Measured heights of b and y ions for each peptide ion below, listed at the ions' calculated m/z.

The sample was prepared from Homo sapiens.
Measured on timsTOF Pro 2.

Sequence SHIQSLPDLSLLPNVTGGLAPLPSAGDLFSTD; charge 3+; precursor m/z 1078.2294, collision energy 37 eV
235.092 41 y2
322.124 41 y3
466.241 21 b4
469.193 27 y4
496.264 47 b9++
539.780 34 b10++
553.273 50 b5
582.277 34 y5
596.322 31 b11++
652.864 46 b12++
666.357 27 b6
697.304 34 y6
701.390 24 b13++
754.325 21 y7
763.410 23 b7
807.946 17 b15++
825.362 45 y8
858.470 30 b16++
878.437 31 b8
886.981 14 b17++
912.395 18 y9
915.491 35 b18++
972.033 60 b19++
991.521 23 b9
1007.552 100 b20++
1009.447 49 y10
1056.078 19 b21++
1078.553 35 b10
1112.620 19 b22++
1191.637 31 b11
1219.584 60 y12
1240.181 21 b25++
1268.692 7 b26++
1290.621 16 y13
1304.721 23 b12
1326.206 44 b27++
1382.748 50 b28++
1456.282 35 b29++
1460.727 21 y15
1499.798 20 b30++
1517.748 11 y16
1614.885 32 b15
1618.796 17 y17

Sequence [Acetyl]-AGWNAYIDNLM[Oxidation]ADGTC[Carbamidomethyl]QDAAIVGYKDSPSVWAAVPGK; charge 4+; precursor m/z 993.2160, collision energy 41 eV
301.187 74 y3
357.156 26 b3
400.255 76 y4
471.199 73 b4
471.293 94 y5
542.236 48 b5
705.299 73 b6
728.409 17 y7
781.404 79 y15++
818.383 55 b7
830.938 77 y16++
887.480 24 y17++
1011.562 16 y10
1047.453 46 b9
1080.060 60 y21++
1160.076 69 y22++
1160.537 71 b10
1210.599 40 y23++
1213.621 42 y12
1239.110 57 y24++
1296.624 60 y25++
1307.573 60 b11
1332.142 100 y26++
1405.660 65 y27++
1493.637 23 b13
1561.801 43 y15
1576.737 67 y30++

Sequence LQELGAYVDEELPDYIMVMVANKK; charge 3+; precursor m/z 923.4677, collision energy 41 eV
559.356 55 y5
612.335 97 b6
761.412 80 y13++
920.506 73 y8
1079.034 100 y18++
1143.063 73 y20++
1196.653 87 y10
1199.605 56 y21++
1311.680 38 y11
1360.663 36 b12
1408.733 8 y12